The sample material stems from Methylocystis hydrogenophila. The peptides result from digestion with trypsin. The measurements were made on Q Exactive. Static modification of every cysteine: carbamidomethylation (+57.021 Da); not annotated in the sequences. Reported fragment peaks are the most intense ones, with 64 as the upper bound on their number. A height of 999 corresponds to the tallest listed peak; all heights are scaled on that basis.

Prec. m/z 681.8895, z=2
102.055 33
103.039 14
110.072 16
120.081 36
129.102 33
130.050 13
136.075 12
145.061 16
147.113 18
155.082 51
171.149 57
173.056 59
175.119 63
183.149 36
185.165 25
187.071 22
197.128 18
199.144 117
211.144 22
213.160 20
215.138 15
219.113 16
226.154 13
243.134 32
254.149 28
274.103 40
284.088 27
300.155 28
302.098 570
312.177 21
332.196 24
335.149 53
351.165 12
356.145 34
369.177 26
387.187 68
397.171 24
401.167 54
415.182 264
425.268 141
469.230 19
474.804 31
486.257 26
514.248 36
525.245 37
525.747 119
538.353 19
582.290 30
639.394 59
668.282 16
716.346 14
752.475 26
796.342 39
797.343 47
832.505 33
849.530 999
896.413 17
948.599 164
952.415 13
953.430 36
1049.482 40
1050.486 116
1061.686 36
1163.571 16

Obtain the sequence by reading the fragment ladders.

In neutral form, the 2+ precursor at m/z 681.8895 has a mass of 1361.764 Da.

For the y series, read from the C-terminus and start from water plus a proton (19.018):
y1 175.119: +156.101 = R
y2 312.177: +137.058 = H
y4 538.353: +226.176 = a mass that would fit L/I + L/I
y5 639.394: +101.041 = T
y6 752.475: +113.081 = L/I
y7 849.530: +97.055 = P
y8 948.599: +99.069 = V
y9 1061.686: +113.087 = L/I
From the last y ion up to MH+: 301.09 = a stretch that the mass alone does not identify

b fragments, read from the N-terminus, starting with one proton (1.007):
b2 173.056: +172.049 = tentatively D + G, order unknown
b3 302.098: +129.042 = E
b4 415.182: +113.084 = L/I
b5 514.248: +99.066 = V

That gives {172.049}ELVPLT{226.176}HR; these steps do not settle the rest. Each L may be isoleucine.

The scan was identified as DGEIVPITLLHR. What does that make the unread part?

Gap 172.049 -> DG (172.048)
Gap 226.176 -> LL (226.168)
The peptide's calculated mass is 1361.767 Da.

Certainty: 0.99
Matched peaks: 102.06 [imm. E] | 110.07 [imm. H] | 145.06 [a2] | 173.06 [b2] | 175.12 [y1] | 183.15 [PI-CO internal] | 185.17 [IV-CO internal] | 187.07 [GE internal] | 197.13 [VP internal] | 211.14 [PI internal] | 213.16 [IV internal] | 215.14 [IT internal] | 243.13 [EI internal] | 274.10 [a3] | 284.09 [b3-H2O] | 300.16 [GEI internal] | 302.10 [b3] | 312.18 [y2] | 387.19 [a4] | 397.17 [b4-H2O] | 415.18 [b4] | 474.80 [y8(2+)] | 486.26 [a5] | 514.25 [b5] | 538.35 [y4] | 639.39 [y5] | 752.48 [y6] | 832.51 [y7-NH3] | 849.53 [y7] | 948.60 [y8] | 1061.69 [y9]